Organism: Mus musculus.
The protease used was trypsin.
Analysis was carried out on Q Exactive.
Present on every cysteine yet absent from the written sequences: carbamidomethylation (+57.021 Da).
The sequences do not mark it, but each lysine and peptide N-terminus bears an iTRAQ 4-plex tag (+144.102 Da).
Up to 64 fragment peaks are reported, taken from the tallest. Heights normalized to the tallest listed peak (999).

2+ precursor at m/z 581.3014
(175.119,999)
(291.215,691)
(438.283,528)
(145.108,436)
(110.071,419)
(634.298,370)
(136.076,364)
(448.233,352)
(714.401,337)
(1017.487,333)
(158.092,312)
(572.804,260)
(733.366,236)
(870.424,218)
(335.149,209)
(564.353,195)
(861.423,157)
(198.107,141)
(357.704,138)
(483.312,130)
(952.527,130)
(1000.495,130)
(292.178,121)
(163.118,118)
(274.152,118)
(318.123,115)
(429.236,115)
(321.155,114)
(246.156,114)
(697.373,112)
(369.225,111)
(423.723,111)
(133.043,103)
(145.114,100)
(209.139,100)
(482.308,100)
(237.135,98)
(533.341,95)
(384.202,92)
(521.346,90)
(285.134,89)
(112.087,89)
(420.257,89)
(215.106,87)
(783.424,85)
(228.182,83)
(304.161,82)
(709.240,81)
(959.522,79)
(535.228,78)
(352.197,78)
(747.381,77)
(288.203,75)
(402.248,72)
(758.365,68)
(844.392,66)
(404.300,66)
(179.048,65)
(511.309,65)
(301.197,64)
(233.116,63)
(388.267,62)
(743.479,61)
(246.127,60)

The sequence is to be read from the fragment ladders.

With m/z 581.3014 and charge 2+, the precursor has a neutral mass of 1160.588 Da.

Take water plus a proton (19.018) as the start and read the y series from the C-terminus:
y1 175.119: +156.101 = R
y2 335.149: +160.030 = C(+57.02)
y4 535.228: +200.079 = a gap, perhaps A + E
y5 634.298: +99.070 = V
y6 733.366: +99.068 = V
y7 870.424: +137.058 = H
From the last y ion to the intact peptide (MH+): 291.17 = F with the terminal +144.10

b series from the N-terminal end, starting value H+ (1.007):
b1 292.178: +291.171 = F with the terminal +144.10
b2 429.236: +137.058 = H

Combined: FHVV[200.079 Da]CR. These steps give only the mass of each gap.

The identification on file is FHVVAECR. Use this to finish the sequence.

200.079 = AE (calculated 200.080)
The whole peptide comes to 1160.588 Da, against 1160.588 measured.

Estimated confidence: 99%
Ion assignments:
m/z 175.119: y1
m/z 335.149: y2
m/z 535.228: y4
m/z 634.298: y5
m/z 733.366: y6
m/z 870.424: y7
m/z 292.178: b1
m/z 429.236: b2
m/z 158.092: y1-NH3
m/z 318.123: y2-NH3
m/z 110.071: immonium H
m/z 112.087: immonium R-NH3
m/z 133.043: immonium C(cam)
m/z 145.108: tag ion